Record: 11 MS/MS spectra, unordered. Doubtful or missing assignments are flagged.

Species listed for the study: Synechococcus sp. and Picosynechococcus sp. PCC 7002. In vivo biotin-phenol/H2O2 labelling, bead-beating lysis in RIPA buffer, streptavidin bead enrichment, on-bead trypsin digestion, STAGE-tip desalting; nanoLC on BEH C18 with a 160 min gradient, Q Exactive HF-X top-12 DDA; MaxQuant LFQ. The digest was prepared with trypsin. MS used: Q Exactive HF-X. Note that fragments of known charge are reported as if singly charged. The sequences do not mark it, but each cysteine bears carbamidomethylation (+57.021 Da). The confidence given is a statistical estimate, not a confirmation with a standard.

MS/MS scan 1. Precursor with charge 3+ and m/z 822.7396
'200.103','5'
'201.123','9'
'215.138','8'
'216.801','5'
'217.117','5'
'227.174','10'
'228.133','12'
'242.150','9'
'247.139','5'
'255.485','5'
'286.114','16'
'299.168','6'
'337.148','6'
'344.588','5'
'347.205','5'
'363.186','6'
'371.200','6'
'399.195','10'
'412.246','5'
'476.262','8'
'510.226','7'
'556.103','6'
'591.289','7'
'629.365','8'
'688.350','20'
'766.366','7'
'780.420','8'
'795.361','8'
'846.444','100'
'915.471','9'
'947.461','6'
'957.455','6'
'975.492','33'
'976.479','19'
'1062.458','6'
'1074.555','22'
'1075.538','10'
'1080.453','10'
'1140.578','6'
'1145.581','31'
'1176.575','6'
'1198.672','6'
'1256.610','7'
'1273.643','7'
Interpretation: GNNIQFGDYALQAVEPSW[Oxidation]ITAR, probability 35%; alternatively GNNIQFGDYALQAVEP[Oxidation]SWITAR, probability 5%
Too few site-determining ions to place the modification firmly.
Explained peaks (best match): 846.444 (y7), 975.492 (y8), 1145.581 (y10), 1074.555 (y9), 286.114 (b3), 228.133 (int(NI)), 399.195 (b4), 242.150 (int(IQ)), 215.138 (int(IT)), 1273.643 (y11), 1256.610 (y11-NH3), 510.226 (b5-NH3), 371.200 (a4), 299.168 (int(QAV)), 1062.458 (b10-H2O), 347.205 (y3), 200.103 (int(QA))

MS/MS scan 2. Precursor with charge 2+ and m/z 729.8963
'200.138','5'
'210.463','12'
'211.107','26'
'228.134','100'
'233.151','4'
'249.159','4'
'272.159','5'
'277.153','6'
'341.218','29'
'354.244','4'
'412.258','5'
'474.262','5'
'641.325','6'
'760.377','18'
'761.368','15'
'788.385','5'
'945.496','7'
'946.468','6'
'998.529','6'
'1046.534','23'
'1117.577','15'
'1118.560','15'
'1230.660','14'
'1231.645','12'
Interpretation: VQLATGKPGTNTGLT via the M+1 peak, probability 65%; alternatively VQLATGKPGTN[Deamidated]TGLT, probability 5%
The 1 Da shift has two readings: isotope or deamidation.
Explained peaks (best match): 228.134 (b2), 341.218 (b3), 211.107 (b2-NH3), 1046.534 (y11), 760.377 (y8), 1117.577 (y12), 1230.660 (y13), 945.496 (y10), 412.258 (b4), 272.159 (y3-H2O), 200.138 (a2), 233.151 (y2)

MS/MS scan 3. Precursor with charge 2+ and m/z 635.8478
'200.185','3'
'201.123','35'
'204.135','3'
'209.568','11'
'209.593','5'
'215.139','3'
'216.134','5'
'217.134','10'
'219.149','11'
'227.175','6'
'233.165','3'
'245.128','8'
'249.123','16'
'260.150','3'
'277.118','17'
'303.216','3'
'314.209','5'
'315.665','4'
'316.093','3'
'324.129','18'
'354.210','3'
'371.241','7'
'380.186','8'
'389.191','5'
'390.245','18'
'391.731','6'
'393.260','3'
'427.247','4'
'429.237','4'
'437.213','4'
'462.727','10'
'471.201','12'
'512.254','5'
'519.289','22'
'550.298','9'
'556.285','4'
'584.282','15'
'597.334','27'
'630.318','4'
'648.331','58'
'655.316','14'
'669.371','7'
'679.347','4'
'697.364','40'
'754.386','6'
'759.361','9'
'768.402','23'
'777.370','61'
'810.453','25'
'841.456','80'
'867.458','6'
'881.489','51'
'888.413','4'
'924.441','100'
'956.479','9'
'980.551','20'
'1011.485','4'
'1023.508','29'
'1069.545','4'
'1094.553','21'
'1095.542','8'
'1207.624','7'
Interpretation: SLLDPFPEPVR via the M+1 peak, probability 98%
Elemental formula: C59H92N14O17
Explained intensity: 18%
Residues whose order the peaks leave open: S1-L2, P5-F6, P7-E8, P9-R11
Explained peaks: 841.456 (y7), 201.123 (b2), 597.334 (y5), 956.479 (y8), 371.241 (y3), 314.209 (b3), 429.237 (b4), 354.210 (y3-NH3)

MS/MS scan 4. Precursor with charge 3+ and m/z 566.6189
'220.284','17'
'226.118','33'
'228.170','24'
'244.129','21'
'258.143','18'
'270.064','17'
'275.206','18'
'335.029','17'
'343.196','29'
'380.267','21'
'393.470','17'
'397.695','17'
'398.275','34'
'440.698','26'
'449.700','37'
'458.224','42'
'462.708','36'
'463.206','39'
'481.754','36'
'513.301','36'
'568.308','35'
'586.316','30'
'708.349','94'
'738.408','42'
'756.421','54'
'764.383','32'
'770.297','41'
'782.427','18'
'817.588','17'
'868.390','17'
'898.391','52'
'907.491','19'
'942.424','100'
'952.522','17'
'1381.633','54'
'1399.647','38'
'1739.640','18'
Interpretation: AVKVDKDPVPTSFEK, carrying a calcium ion in place of two protons (+37.947 Da) at an undetermined site, probability 40%
Explained peaks: 942.424 (y8), 756.421 (b7), 1381.633 (y12-H2O), 738.408 (b7-H2O), 458.224 (int(VDKD)), 463.206 (y8-NH3++), 1399.647 (y12), 513.301 (b5), 462.708 (y8-H2O++), 398.275 (b4), 764.383 (y13++), 343.196 (int(KVD)), 228.170 (int(VK)), 244.129 (int(DK)), 380.267 (b4-H2O)

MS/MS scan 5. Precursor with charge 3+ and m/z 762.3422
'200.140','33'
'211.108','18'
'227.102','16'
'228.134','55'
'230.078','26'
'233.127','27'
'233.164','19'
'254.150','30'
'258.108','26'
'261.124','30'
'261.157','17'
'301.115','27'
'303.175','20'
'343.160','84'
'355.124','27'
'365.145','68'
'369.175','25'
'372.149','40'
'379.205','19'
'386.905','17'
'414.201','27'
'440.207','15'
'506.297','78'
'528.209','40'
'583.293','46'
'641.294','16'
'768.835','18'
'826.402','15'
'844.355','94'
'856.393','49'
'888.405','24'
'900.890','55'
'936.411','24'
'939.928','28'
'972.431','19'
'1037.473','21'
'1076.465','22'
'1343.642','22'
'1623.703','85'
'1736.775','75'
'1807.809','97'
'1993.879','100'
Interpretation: LNDAALSFEPETSSAM[Oxidation]GFGFR, carrying a sodium ion in place of a proton (+21.982 Da) at an undetermined site, probability 40%
Explained peaks: 1993.879 (y19-CH4SO), 1807.809 (y17-CH4SO), 844.355 (y15++), 1623.703 (y15-CH4SO), 343.160 (b3), 1736.775 (y16-CH4SO), 900.890 (y16++), 228.134 (b2), 583.293 (y5), 372.149 (int(NDAA)), 200.140 (a2), 414.201 (b4), 301.115 (int(NDA)), 258.108 (int(DAA)), 888.405 (y8), 936.411 (y17++), 1076.465 (y10), 379.205 (y3), 211.108 (b2-NH3)

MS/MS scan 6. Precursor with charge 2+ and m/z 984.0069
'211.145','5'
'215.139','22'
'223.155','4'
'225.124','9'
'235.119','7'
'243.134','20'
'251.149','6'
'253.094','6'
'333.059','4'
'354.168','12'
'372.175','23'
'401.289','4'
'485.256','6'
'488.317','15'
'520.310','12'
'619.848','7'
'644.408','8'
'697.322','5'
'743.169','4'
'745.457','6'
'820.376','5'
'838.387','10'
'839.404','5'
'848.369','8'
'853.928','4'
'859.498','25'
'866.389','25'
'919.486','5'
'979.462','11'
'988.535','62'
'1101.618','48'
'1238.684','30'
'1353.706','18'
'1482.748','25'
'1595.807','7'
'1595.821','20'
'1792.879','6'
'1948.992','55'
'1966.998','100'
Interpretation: unassigned

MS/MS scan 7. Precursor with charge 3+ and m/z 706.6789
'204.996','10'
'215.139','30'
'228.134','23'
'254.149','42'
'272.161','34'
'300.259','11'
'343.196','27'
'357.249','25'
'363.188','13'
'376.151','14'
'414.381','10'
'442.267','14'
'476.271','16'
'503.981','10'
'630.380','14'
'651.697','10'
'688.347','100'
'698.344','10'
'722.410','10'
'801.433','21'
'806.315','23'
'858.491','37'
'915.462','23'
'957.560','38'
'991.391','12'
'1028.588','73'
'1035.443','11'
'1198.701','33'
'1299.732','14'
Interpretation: NAPYDSVEDVLNIPDLSEK, probability 90%
Elemental formula: C92H144N22O35
Explained intensity: 28%
Residues whose order the peaks leave open: N1-D9, V10-L11, P14-D15, S17-K19
Explained peaks: 688.347 (y6), 915.462 (y8), 801.433 (y7), 476.271 (y4), 376.151 (int(PYD)), 363.188 (y3), 991.391 (b9)

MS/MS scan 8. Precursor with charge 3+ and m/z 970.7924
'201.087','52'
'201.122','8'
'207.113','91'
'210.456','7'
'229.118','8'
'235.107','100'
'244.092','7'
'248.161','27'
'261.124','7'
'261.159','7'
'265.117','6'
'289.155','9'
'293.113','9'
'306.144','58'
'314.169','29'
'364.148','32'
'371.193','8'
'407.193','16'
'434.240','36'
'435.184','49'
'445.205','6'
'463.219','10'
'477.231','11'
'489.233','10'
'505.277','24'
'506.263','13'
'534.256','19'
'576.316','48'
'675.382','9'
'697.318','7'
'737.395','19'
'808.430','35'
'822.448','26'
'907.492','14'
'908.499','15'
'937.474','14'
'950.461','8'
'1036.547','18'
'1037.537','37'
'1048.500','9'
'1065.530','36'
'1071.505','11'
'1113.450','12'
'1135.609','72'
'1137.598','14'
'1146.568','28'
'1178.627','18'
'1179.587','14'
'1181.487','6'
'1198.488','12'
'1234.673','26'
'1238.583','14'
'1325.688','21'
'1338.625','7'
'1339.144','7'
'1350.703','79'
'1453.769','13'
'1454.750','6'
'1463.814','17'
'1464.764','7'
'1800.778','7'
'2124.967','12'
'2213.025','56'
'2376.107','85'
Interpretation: AYAEVYAQDDSNEKFIQDFVAAWTK via the M+1 peak, probability 85%; alternatively AYAEVYAQDDSN[Deamidated]EKFIQDFVAAWTK, probability 10%
The 1 Da shift has two readings: isotope or deamidation.
Elemental formula: C133H189N31O43
Explained intensity: 62%
Residues whose order the peaks leave open: A1-Y2, Q8-E13, T24-K25
Explained peaks (best match): 235.107 (b2), 207.113 (a2), 2376.107 (y20), 306.144 (b3), 2213.025 (y19), 201.087 (int(AE)), 435.184 (b4), 576.316 (y5), 1065.530 (y9), 434.240 (y3), 364.148 (int(YAE)), 248.161 (y2), 822.448 (y7), 505.277 (y4), 1325.688 (y11), 534.256 (b5), 1178.627 (y10), 407.193 (a4), 937.474 (y8), 1238.583 (b22++), 1453.769 (y12), 506.263 (a5), 2124.967 (y18-NH3), 1071.505 (y18++), 463.219 (int(YAEV)), 675.382 (y6), 1048.500 (y9-NH3), 201.122 (int(EV-CO)), 229.118 (int(EV)), 261.159 (int(FI)), 697.318 (b6), 244.092 (int(QD))

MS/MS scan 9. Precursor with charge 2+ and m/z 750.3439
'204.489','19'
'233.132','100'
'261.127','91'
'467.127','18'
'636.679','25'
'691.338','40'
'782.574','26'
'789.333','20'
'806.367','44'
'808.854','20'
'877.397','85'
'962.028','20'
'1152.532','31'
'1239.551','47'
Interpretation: M[Oxidation]LSQFAN[Deamidated]GTEAASR, probability 90%
Elemental formula: C61H98N18O24S
Explained intensity: 78%
Residues whose order the peaks leave open: M1-L2, Q4-F5, G8-R14
Explained peaks: 233.132 (a2), 261.127 (b2), 877.397 (y9), 1239.551 (y12), 806.367 (y8), 691.338 (y7), 1152.532 (y11), 789.333 (y8-NH3)

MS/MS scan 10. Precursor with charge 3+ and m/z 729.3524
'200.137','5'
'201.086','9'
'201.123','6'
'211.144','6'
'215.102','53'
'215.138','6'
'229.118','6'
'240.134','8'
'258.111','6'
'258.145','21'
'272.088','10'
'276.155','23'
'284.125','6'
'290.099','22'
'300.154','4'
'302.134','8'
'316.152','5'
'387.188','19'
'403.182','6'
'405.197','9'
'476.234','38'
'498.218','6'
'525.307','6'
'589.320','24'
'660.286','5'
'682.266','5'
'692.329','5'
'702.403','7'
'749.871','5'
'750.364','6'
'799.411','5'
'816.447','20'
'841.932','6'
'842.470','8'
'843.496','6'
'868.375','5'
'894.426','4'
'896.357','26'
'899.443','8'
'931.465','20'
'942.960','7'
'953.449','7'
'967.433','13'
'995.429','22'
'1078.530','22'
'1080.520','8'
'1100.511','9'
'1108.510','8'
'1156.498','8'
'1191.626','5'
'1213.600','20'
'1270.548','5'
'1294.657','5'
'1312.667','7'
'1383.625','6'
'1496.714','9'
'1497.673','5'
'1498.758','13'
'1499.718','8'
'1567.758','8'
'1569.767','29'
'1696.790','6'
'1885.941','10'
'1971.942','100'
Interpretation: DVSSDLAGEVLFDNLIAEEK + a sodium ion in place of a proton (+21.982 Da) (site open), probability 90%
Explained peaks: 1971.942 (y18), 215.102 (b2), 476.234 (y4), 1569.767 (y14), 896.357 (b9), 589.320 (y5), 276.155 (y2), 1078.530 (y9), 290.099 (int(SSD)), 995.429 (b10), 258.145 (y2-H2O), 931.465 (y8), 816.447 (y7), 387.188 (y3-H2O), 967.433 (a10), 272.088 (int(SSD-H2O)), 405.197 (y3), 201.086 (int(AE)), 1080.520 (a11), 1108.510 (b11), 899.443 (y16++), 302.134 (b3), 942.960 (y17++), 702.403 (y6), 284.125 (b3-H2O), 201.123 (int(DL-CO)), 841.932 (y15++), 229.118 (int(DL)), 403.182 (int(SSDL)), 1191.626 (y10), 316.152 (int(SDL)), 799.411 (y7-NH3), 749.871 (y13++), 300.154 (int(DLA))

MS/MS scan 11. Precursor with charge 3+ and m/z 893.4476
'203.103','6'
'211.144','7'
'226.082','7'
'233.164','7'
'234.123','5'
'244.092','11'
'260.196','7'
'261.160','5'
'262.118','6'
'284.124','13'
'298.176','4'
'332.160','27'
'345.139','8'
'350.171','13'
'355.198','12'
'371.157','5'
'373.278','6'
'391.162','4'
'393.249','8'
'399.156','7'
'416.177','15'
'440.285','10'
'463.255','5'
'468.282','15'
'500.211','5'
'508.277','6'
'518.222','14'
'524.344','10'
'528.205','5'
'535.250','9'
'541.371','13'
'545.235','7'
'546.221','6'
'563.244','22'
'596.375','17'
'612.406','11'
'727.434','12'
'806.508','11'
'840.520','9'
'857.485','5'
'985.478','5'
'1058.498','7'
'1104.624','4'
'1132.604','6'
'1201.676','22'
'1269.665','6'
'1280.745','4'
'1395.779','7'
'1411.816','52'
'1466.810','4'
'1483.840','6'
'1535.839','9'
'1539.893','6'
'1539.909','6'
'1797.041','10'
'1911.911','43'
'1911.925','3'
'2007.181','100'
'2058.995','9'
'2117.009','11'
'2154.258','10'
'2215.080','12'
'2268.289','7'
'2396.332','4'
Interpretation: TTFIVGFPGETEEHFQHLVDFVK via the M+1 peak, probability 99%
Elemental formula: C126H181N29O36
Explained intensity: 15%
Residues whose order the peaks leave open: V5-G6, P8-E13, F15-Q16, H17-V19, F21-K23
Explained peaks: 332.160 (b3-H2O), 350.171 (b3), 2215.080 (y19), 2058.995 (y17), 393.249 (y3), 203.103 (b2), 1132.604 (y9), 508.277 (y4), 1269.665 (y10), 463.255 (b4), 857.485 (y7), 1911.925 (y16)